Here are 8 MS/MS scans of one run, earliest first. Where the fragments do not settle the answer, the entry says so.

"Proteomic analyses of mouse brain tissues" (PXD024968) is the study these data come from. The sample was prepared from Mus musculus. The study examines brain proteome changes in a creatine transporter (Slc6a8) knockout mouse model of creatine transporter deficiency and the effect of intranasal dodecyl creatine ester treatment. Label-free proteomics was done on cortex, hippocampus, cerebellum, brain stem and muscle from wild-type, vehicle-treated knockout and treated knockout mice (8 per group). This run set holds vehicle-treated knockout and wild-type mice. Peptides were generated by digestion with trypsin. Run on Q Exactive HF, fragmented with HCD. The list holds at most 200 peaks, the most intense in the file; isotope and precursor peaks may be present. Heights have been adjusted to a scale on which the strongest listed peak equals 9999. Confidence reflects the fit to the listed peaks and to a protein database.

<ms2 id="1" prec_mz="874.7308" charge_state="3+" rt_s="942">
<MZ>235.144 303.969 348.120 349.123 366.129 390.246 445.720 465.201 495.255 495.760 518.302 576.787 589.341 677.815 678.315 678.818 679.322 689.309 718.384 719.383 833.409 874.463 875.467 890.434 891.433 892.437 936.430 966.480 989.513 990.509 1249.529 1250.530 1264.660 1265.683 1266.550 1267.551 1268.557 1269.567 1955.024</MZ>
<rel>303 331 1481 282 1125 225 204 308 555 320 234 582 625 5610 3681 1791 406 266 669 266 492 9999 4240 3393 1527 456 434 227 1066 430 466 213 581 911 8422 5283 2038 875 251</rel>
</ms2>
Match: no peptide assigned
Neutral mass: 2621.171 Da

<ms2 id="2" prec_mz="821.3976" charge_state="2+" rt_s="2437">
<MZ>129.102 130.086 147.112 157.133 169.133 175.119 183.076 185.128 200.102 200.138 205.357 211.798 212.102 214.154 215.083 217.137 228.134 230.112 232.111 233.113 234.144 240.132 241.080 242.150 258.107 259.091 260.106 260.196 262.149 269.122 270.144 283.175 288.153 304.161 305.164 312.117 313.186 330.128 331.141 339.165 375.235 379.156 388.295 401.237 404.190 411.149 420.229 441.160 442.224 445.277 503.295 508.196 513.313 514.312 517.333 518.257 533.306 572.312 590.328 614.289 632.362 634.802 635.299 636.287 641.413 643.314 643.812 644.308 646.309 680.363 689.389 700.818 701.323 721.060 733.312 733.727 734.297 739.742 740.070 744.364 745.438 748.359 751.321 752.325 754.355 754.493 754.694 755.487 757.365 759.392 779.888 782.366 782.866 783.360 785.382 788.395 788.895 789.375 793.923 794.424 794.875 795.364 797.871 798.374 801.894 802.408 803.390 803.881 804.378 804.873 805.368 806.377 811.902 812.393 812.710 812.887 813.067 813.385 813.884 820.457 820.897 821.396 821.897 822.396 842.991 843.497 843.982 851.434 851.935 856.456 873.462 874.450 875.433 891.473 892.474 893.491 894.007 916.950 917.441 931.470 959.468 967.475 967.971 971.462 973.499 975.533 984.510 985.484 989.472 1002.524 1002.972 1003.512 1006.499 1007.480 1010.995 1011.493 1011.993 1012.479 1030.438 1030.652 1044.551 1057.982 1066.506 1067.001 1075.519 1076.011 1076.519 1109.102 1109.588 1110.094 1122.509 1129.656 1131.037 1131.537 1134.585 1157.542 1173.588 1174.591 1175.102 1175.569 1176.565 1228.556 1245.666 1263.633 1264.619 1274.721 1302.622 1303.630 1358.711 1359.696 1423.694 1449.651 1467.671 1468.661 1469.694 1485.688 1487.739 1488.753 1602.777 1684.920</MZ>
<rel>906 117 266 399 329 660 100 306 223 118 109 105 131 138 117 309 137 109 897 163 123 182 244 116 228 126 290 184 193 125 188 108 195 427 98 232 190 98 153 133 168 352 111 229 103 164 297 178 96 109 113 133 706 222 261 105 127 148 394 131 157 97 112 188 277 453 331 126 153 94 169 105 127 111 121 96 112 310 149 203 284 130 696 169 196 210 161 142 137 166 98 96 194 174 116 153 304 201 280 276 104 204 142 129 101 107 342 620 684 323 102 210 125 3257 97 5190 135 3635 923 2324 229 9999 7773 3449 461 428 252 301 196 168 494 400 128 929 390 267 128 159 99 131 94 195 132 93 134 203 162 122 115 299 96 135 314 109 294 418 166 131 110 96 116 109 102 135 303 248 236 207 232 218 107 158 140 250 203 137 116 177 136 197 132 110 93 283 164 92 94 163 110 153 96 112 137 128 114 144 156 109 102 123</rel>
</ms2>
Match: QLDEKDAMVSQLSR + a sodium ion in place of a proton (+21.982 Da) (site open)
Confidence: fairly high
Other candidates: nothing close
Neutral mass: 1640.781 Da
Peak identities: 175.119 is y1; 262.149 is y2; 375.235 is y3; 503.295 is y4; 590.328 is y5; 689.389 is y6; 891.473 is y8; 1006.499 is y9; 1134.585 is y10; 1263.633 is y11; 700.818 is y12^2; 757.365 is y13^2; 242.150 is b2; 379.156 is b3; 508.196 is b4; 636.287 is b5; 751.321 is b6; 1467.671 is b13; 572.312 is y5-H2O; 802.408 is y7-H2O; 803.390 is y7-NH3; 873.462 is y8-H2O; 874.450 is y8-NH3; 989.472 is y9-NH3; 748.359 is y13-H2O^2; 733.312 is b6-H2O; 734.297 is b6-NH3; 1449.651 is b13-H2O; 214.154 is a2; 812.393 is parent-H2O^2; 812.887 is parent-NH3^2; 821.396 is parent^2; 701.323 is y12^2 isotope; 752.325 is b6 isotope; 813.385 is parent-NH3^2 isotope; 813.884 is parent-NH3^2 2nd isotope; 821.897 is parent^2 isotope; 822.396 is parent^2 2nd isotope; 892.474 is y8 isotope

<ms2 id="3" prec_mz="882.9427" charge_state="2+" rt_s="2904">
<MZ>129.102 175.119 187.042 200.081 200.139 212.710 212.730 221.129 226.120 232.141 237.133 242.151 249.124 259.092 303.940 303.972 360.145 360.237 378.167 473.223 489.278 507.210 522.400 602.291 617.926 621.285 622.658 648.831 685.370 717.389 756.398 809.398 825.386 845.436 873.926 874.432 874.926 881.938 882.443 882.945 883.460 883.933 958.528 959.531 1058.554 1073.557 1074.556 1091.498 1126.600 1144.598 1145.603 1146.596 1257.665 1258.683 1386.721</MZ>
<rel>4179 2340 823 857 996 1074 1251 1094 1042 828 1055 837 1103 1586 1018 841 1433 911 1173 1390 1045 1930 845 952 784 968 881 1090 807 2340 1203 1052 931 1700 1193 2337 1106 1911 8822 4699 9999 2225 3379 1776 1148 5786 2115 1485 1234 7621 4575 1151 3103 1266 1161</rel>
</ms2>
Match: FTEELADLQVEEKGR via the M+1 peak
Confidence: high
Other candidates: nothing close
Chemical formula: C76H122N20O28
Explained intensity: 62%
Backbone bonds with an ion: 12 of 14
Neutral mass: 1763.871 Da (M+1 peak)
Peak identities: 175.119 is y1; 232.141 is y2; 360.237 is y3; 489.278 is y4; 717.389 is y6; 845.436 is y7; 958.528 is y8; 1073.557 is y9; 1144.598 is y10; 1257.665 is y11; 1386.721 is y12; 249.124 is b2; 378.167 is b3; 507.210 is b4; 1126.600 is y10-H2O; 602.291 is b5-H2O; 221.129 is a2; 873.926 is parent-NH3^2; 882.443 is parent^2; 242.151 is int LQ; 259.092 is int EE; 473.223 is int TEEL; 874.432 is parent-NH3^2 isotope; 874.926 is parent-NH3^2 2nd isotope; 882.945 is parent^2 isotope; 959.531 is y8 isotope; 1074.556 is y9 isotope; 1145.603 is y10 isotope

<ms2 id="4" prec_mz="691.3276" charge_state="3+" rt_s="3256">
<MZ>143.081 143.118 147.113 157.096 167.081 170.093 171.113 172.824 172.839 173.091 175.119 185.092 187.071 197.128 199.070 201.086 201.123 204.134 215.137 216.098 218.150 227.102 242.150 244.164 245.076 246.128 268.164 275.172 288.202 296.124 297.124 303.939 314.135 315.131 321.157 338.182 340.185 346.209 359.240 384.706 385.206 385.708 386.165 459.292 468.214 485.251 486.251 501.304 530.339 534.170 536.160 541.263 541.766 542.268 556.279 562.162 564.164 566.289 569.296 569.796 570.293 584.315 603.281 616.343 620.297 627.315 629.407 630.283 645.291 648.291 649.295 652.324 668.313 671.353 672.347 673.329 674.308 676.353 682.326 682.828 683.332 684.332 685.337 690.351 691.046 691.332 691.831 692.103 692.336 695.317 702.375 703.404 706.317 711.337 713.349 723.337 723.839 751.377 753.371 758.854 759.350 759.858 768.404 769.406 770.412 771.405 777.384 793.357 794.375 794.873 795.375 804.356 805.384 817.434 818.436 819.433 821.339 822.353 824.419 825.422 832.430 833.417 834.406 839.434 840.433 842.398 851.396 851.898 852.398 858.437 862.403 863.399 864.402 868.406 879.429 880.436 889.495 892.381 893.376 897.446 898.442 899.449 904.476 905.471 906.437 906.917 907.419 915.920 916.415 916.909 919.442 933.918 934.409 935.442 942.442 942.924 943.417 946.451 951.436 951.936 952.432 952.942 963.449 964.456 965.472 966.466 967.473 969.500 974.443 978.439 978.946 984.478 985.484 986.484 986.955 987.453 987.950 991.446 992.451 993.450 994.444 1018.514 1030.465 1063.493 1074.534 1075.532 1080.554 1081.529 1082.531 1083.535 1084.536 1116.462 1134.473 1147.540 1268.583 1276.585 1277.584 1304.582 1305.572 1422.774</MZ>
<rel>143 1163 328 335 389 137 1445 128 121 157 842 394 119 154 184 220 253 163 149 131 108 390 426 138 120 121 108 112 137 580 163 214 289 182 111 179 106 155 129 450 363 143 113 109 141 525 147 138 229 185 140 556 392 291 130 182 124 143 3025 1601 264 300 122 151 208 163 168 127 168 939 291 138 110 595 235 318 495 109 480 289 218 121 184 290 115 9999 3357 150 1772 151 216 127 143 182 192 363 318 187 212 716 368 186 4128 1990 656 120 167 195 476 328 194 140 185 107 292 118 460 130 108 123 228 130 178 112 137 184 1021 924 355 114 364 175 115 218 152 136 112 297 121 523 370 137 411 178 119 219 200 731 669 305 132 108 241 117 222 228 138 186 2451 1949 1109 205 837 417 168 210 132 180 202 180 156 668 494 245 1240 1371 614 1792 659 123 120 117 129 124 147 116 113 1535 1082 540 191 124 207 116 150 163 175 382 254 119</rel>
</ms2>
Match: unknown
Neutral mass: 2070.961 Da

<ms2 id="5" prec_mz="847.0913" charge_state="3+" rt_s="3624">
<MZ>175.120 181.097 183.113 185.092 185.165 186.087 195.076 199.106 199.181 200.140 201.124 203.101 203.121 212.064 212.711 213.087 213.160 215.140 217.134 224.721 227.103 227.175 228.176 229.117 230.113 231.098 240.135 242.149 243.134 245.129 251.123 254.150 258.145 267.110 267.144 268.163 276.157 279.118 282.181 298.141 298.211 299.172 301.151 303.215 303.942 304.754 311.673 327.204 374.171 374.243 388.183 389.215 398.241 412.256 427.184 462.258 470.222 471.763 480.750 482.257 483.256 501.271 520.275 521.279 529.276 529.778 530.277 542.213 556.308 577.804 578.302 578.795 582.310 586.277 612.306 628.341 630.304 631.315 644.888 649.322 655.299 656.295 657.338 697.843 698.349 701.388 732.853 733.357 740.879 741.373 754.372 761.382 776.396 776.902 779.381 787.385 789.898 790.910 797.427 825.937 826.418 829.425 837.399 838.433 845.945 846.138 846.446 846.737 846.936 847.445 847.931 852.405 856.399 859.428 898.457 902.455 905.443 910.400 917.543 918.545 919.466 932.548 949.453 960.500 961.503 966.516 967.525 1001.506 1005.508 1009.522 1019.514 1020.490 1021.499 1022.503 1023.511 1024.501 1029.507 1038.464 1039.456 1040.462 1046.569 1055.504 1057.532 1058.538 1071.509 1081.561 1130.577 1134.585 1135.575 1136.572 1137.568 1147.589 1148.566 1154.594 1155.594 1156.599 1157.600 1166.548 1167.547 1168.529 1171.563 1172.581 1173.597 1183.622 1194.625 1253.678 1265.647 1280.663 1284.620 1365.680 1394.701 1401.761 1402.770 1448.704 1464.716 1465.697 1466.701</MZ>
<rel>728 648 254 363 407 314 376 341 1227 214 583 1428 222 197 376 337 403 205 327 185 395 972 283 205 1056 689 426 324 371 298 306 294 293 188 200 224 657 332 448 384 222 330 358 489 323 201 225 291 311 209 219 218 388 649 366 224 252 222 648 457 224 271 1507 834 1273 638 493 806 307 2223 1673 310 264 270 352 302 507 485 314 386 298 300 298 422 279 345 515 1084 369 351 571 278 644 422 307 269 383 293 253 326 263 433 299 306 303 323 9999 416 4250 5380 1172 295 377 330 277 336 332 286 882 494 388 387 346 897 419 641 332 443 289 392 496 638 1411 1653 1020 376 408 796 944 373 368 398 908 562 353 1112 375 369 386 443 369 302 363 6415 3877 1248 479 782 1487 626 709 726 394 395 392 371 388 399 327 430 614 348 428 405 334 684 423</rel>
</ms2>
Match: TQASLEPEAEDLVPPPTSGWEKR via the M+2 peak
Confidence: fairly high
Other candidates: nothing close
Chemical formula: C111H173N29O39
Explained intensity: 30%
Backbone bonds with an ion: 12 of 22
Neutral mass: 2538.252 Da (M+2 peak)
Peak identities: 175.120 is y1; 303.215 is y2; 960.500 is y8; 480.750 is y8^2; 1057.532 is y9; 529.276 is y9^2; 1154.594 is y10; 577.804 is y10^2; 1253.678 is y11; 230.113 is b2; 301.151 is b3; 388.183 is b4; 501.271 is b5; 630.304 is b6; 856.399 is b8; 1284.620 is b12; 657.338 is y5-H2O; 520.275 is y9-H2O^2; 1136.572 is y10-H2O; 213.087 is b2-NH3; 612.306 is b6-H2O; 910.400 is b9-NH3; 1038.464 is b10-H2O; 1039.456 is b10-NH3; 1365.680 is b13-H2O; 298.141 is int PEA; 427.184 is int EPEA; 542.213 is int PEAED; 655.299 is int PEAEDL; 529.778 is y9^2 isotope; 530.277 is y9^2 2nd isotope; 578.302 is y10^2 isotope; 961.503 is y8 isotope; 1040.462 is b10-NH3 isotope; 1058.538 is y9 isotope; 1137.568 is y10-H2O isotope; 1155.594 is y10 isotope; 1156.599 is y10 2nd isotope; 1157.600 is y10 3rd isotope

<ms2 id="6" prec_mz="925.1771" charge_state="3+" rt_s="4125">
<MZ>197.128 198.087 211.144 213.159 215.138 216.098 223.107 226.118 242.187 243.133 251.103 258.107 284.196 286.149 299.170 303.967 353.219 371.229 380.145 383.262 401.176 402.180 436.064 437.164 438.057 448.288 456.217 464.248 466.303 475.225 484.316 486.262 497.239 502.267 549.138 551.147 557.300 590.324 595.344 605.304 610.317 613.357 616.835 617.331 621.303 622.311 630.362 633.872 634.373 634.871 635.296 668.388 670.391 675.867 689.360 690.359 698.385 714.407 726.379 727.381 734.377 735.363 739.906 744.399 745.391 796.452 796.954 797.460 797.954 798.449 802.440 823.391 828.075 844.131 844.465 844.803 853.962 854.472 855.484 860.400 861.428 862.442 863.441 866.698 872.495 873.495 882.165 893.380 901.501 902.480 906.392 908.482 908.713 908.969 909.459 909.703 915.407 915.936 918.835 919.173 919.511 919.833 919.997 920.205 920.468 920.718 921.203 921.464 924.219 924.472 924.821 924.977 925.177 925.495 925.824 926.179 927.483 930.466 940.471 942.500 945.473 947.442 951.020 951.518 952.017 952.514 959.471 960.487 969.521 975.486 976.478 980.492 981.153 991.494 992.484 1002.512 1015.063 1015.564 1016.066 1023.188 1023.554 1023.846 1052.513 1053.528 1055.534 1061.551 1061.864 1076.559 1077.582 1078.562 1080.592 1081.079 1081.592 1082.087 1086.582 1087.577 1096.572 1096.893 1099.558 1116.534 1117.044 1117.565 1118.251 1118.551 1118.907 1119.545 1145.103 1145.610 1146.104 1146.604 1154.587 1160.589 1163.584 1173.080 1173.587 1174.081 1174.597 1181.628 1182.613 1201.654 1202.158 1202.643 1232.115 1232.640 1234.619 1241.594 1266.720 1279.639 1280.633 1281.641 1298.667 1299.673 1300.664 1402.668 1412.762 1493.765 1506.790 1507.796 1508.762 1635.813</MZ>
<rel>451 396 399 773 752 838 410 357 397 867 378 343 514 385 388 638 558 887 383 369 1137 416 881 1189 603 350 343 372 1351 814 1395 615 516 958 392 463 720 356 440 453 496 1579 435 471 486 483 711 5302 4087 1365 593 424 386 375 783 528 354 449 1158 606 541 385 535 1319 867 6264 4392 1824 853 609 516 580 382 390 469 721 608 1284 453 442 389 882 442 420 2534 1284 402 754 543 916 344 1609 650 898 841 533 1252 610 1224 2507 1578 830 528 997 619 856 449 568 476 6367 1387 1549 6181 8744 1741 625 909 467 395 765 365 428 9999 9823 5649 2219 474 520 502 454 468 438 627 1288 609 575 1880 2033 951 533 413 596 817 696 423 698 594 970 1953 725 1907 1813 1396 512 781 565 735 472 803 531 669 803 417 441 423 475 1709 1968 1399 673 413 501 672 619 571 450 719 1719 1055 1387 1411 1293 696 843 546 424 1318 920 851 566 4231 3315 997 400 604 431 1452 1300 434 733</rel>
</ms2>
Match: EIKLEMKPPDIPDSRVPIPTMPIR via the M+1 peak
Confidence: fairly high
Other candidates: nothing close
Chemical formula: C124H210N32O35S2
Explained intensity: 46%
Backbone bonds with an ion: 12 of 23
Neutral mass: 2772.509 Da (M+1 peak)
Peak identities: 714.407 is y6; 1266.720 is y11; 633.872 is y11^2; 739.906 is y13^2; 796.452 is y14^2; 853.962 is y15^2; 902.480 is y16^2; 951.020 is y17^2; 1015.063 is y18^2; 1080.592 is y19^2; 1145.103 is y20^2; 1201.654 is y21^2; 844.131 is y22^3; 243.133 is b2; 371.229 is b3; 484.316 is b4; 613.357 is b5; 744.399 is b6; 872.495 is b7; 1181.628 is b10; 1506.790 is b13; 942.500 is y17-NH3^2; 353.219 is b3-H2O; 466.303 is b4-H2O; 595.344 is b5-H2O; 726.379 is b6-H2O; 854.472 is b7-H2O; 745.391 is b13-NH3^2; 215.138 is a2; 918.835 is parent-H2O^3; 919.173 is parent-NH3^3; 197.128 is int VP; 211.144 is int IP; 242.187 is int IK; 456.217 is int PDSR; 502.267 is int KLEM; 634.373 is y11^2 isotope; 634.871 is y11^2 2nd isotope; 727.381 is b6-H2O isotope; 796.954 is y14^2 isotope; 797.460 is y14^2 2nd isotope; 844.465 is y22^3 isotope; 844.803 is y22^3 2nd isotope; 873.495 is b7 isotope; 919.511 is parent-NH3^3 isotope; 951.518 is y17^2 isotope; 952.017 is y17^2 2nd isotope; 952.514 is y17^2 3rd isotope; 1015.564 is y18^2 isotope; 1016.066 is y18^2 2nd isotope; 1145.610 is y20^2 isotope; 1146.104 is y20^2 2nd isotope; 1146.604 is y20^2 3rd isotope; 1202.158 is y21^2 isotope; 1507.796 is b13 isotope

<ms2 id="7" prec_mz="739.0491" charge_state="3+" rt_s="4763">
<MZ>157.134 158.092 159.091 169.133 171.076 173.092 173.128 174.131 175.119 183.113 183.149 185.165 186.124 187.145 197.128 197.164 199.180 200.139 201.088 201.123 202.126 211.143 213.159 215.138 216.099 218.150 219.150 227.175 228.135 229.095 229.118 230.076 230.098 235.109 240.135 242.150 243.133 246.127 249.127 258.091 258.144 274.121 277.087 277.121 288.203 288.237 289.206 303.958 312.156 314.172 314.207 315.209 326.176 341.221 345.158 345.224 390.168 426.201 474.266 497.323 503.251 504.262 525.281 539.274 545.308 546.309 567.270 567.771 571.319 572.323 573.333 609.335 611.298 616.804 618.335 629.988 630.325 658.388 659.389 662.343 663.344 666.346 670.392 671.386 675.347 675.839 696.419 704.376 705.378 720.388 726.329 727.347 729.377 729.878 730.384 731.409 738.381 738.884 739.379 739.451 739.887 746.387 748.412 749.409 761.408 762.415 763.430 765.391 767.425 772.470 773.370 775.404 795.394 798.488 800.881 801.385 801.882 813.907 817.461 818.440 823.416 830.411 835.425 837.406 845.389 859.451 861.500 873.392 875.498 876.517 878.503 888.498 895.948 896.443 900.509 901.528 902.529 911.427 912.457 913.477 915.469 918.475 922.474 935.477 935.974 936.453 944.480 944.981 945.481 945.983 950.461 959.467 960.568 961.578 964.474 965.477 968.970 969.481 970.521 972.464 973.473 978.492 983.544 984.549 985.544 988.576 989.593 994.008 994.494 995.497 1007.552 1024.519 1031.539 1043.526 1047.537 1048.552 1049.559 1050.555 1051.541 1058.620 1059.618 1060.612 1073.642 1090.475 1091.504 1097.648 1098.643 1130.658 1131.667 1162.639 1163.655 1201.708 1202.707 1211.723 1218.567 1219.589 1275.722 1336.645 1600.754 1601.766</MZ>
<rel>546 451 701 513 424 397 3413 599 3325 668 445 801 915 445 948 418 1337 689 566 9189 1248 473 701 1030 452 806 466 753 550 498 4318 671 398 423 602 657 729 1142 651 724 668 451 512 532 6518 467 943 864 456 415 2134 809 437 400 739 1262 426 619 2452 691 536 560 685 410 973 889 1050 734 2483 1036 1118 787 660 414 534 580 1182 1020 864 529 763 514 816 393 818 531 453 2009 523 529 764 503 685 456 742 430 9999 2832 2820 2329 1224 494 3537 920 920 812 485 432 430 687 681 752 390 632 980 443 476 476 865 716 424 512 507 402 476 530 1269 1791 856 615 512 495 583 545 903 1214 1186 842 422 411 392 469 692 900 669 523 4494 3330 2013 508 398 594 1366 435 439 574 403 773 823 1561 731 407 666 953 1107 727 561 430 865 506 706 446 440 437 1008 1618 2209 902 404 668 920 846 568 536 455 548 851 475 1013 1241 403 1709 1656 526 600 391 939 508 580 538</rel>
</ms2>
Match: DIVPGDIVEVAVGDKVPADIR and a calcium ion in place of two protons (+37.947 Da), position not fixed by the fragments
Confidence: low
Other candidates: DIVPGDIVEVAVGDKVPADLR, carrying a calcium ion in place of two protons (+37.947 Da) at an undetermined site - low
Leucine and isoleucine cannot be told apart here.
Neutral mass: 2214.125 Da
Peak identities (top candidate): 175.119 is y1; 288.203 is y2; 474.266 is y4; 571.319 is y5; 670.392 is y6; 798.488 is y7; 970.521 is y9; 895.948 is y17^2; 944.480 is y18^2; 629.988 is y18^3; 994.008 is y19^2; 229.118 is b2; 773.370 is b15^2; 964.474 is b19^2; 158.092 is y1-NH3; 935.477 is y18-H2O^2; 813.907 is b16-H2O^2; 201.123 is a2; 228.135 is int AVG; 202.126 is a2 isotope; 289.206 is y2 isotope; 572.323 is y5 isotope; 630.325 is y18^3 isotope; 896.443 is y17^2 isotope; 935.974 is y18-H2O^2 isotope; 944.981 is y18^2 isotope; 945.481 is y18^2 2nd isotope; 945.983 is y18^2 3rd isotope

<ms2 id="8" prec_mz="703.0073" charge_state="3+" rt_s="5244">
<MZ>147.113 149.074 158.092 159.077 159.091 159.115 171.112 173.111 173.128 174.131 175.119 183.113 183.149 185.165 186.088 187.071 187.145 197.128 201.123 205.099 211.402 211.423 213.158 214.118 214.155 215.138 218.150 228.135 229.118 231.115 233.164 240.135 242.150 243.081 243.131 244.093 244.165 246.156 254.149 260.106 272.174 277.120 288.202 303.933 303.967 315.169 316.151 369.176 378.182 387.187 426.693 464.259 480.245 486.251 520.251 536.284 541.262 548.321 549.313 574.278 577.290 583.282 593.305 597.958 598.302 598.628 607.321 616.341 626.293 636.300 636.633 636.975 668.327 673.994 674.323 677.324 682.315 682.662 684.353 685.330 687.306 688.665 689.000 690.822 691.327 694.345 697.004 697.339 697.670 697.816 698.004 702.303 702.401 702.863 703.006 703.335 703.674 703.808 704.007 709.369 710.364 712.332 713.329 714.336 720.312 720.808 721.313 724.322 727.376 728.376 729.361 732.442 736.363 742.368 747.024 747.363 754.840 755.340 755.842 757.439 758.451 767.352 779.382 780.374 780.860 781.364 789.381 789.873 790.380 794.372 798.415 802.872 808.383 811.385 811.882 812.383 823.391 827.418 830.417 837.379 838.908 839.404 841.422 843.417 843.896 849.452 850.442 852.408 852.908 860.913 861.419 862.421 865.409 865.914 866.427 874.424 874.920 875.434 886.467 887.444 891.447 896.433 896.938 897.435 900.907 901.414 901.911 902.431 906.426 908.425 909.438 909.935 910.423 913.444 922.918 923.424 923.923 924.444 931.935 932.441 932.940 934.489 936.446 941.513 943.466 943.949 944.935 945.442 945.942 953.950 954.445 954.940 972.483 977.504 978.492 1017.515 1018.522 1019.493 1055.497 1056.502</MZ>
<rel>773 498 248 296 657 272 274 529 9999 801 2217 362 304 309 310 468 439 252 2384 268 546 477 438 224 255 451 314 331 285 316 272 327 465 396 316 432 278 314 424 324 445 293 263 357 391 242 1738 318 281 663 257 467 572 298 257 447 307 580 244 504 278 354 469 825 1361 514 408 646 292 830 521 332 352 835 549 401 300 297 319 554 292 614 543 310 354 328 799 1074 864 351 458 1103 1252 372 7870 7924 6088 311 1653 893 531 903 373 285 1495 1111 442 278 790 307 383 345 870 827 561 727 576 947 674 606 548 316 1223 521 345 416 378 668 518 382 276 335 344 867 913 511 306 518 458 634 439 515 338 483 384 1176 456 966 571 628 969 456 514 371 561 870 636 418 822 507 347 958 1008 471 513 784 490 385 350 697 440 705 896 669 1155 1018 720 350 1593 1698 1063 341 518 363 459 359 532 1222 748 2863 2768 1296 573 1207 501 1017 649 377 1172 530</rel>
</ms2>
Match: unassigned
Neutral mass: 2106.000 Da